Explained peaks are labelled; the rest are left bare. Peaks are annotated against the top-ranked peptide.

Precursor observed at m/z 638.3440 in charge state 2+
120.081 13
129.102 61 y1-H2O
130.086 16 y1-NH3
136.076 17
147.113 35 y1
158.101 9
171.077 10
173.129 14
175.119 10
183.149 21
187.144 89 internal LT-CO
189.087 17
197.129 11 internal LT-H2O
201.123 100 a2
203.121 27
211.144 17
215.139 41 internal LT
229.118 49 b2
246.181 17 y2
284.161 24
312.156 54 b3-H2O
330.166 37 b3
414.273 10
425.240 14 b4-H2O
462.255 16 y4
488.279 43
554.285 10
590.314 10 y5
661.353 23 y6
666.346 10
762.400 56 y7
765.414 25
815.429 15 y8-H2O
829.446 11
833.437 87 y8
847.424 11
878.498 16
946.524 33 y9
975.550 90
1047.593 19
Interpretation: DLTIATAQTDVK (0.80); alternatively DLTLATAQTDVK (0.15)
Leucine and isoleucine cannot be told apart here.
Observed mass: 1274.673 Da

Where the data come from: The sample: organism: Metallosphaera javensis and Candidatus Micrarchaeota ARM-1; material: whole cells; treatment: co-culture with symbiont ARM-1. Proteins were subjected to digestion with trypsin. Acquisition: HCD on Orbitrap Exploris 480.